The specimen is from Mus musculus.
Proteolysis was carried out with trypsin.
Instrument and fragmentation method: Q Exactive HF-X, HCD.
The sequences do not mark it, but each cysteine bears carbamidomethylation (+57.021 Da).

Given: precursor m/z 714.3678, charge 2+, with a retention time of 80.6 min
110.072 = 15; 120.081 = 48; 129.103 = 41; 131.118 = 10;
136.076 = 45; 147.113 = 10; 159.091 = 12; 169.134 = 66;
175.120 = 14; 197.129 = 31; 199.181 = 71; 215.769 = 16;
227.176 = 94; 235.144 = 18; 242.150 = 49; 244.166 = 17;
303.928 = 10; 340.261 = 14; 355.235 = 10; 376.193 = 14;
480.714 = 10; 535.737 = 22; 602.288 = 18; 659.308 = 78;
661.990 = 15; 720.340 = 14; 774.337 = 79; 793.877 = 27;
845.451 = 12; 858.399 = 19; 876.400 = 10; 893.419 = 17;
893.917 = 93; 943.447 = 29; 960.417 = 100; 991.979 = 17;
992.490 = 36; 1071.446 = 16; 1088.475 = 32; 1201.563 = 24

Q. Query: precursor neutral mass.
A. First m/z − 1.00728, then × 2: 1426.721 Da.

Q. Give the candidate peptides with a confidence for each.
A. {"LIIQWN(deam)GPESNR": 0.99}

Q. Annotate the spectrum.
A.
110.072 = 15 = none; 120.081 = 48 = none; 129.103 = 41 = none; 131.118 = 10 = none;
136.076 = 45 = none; 147.113 = 10 = none; 159.091 = 12 = imm W; 169.134 = 66 = none;
175.120 = 14 = y1; 197.129 = 31 = none; 199.181 = 71 = a2; 215.769 = 16 = none;
227.176 = 94 = b2; 235.144 = 18 = none; 242.150 = 49 = int. IQ; 244.166 = 17 = none;
303.928 = 10 = none; 340.261 = 14 = b3; 355.235 = 10 = int. IIQ; 376.193 = 14 = y3;
480.714 = 10 = y8++; 535.737 = 22 = y9-H2O++; 602.288 = 18 = y5; 659.308 = 78 = y6;
661.990 = 15 = none; 720.340 = 14 = none; 774.337 = 79 = y7; 793.877 = 27 = none;
845.451 = 12 = none; 858.399 = 19 = none; 876.400 = 10 = none; 893.419 = 17 = none;
893.917 = 93 = none; 943.447 = 29 = none; 960.417 = 100 = y8; 991.979 = 17 = none;
992.490 = 36 = none; 1071.446 = 16 = y9-NH3; 1088.475 = 32 = y9; 1201.563 = 24 = y10

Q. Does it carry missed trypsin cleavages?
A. Count: 0.

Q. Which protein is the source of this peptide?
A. Villin-1 (Vil1, Q62468), residues 173 to 184.

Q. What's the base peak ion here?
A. Assignment for m/z 960.417: y8, i.e. the last 8 residues (WNGPESNR), charge 1+.

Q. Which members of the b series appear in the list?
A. b2 and b3.